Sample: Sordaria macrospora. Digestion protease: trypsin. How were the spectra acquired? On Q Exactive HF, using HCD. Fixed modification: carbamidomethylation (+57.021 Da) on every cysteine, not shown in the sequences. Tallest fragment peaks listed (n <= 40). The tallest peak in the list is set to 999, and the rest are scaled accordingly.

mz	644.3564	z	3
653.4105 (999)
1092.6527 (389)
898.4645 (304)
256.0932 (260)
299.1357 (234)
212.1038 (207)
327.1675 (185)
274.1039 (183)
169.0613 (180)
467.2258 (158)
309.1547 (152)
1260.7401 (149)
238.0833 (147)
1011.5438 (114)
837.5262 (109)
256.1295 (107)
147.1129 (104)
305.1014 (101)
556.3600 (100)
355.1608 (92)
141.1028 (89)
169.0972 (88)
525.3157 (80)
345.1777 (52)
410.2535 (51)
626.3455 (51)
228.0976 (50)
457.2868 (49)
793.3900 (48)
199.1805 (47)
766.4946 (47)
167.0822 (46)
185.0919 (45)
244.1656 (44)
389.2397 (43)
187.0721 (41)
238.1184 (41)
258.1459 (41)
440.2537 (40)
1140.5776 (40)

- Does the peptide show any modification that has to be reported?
  Negative.

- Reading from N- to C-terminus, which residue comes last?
  Lysine (K)

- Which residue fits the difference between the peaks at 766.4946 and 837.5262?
  Gap: 71.0316 | Match: alanine (A) | Residue mass: 71.0371

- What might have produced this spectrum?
  EGSVPNSPAPSAALPVGRPK
Confidence: 0.90

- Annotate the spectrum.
  653.4105 y6 | 1092.6527 y11 | 256.0932 b3-H2O | 299.1357 internal-PNS | 212.1038 internal-PN | 327.1675 internal-APSA | 274.1039 b3 | 169.0613 b2-H2O | 467.2258 internal-PNSPA | 1260.7401 y13 | 837.5262 y8 | 256.1295 internal-SPA | 147.1129 y1 | 556.3600 y5 | 355.1608 b4-H2O | 141.1028 internal-PA-CO | 169.0972 internal-PA | 410.2535 internal-PVGR | 457.2868 y4 | 766.4946 y7 | 167.0822 internal-SP-H2O | 185.0919 internal-SP | 244.1656 y2 | 187.0721 b2 | 238.1184 internal-SPA-H2O | 440.2537 internal-PSAAL

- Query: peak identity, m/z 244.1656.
  That's y2 at m/z 244.1656, in other words the last 2 residues (PK), charge 1+.

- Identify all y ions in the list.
  y1, y2, y4, y5, y6, y7, y8, y11 and y13.